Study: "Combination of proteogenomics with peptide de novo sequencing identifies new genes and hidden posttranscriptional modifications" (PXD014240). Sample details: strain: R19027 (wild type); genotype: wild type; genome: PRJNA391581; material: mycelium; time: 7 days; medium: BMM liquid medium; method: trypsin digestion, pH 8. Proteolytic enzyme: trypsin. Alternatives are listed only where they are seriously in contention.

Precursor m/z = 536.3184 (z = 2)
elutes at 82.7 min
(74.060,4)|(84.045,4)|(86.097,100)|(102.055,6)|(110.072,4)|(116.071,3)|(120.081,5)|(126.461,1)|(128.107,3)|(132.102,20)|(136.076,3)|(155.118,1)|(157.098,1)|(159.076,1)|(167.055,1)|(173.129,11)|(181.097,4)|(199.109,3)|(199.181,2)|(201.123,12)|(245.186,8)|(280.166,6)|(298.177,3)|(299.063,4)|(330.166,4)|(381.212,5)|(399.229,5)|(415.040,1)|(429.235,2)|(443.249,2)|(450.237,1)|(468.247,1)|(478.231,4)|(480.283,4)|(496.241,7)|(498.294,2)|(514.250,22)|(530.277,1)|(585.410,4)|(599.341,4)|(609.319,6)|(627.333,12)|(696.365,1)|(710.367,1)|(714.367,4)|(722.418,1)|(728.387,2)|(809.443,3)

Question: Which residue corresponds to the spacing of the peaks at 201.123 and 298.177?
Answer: The residue matching the gap of 97.054 is proline (P), residue mass 97.053.

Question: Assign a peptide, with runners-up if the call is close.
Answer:
#1 VTPTVTDIII | 0.99

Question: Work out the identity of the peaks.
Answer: 74.060 is imm(T), 86.097 is imm(L/I), 132.102 is y1, 173.129 is a2, 181.097 is internal TP-18, 199.109 is internal TP, 201.123 is b2, 245.186 is y2, 280.166 is b3-18, 298.177 is b3, 330.166 is internal TDI, 381.212 is b4-18, 399.229 is b4, 429.235 is internal VTDI, 443.249 is internal TDII, 480.283 is b5-18, 498.294 is b5, 514.250 is internal PTVTD, 599.341 is b6, 627.333 is internal PTVTDI, 714.367 is b7, 809.443 is b8-18

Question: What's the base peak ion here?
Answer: Peak m/z 86.097 -> imm(L/I): the immonium ion of leucine or isoleucine.

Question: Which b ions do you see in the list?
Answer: b2, b3, b4, b5, b6 and b7.

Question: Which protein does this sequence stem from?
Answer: 40S ribosomal protein S3 (SMACR_01921, A0A8S8ZF38), residues 44 to 53.

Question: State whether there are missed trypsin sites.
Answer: Zero.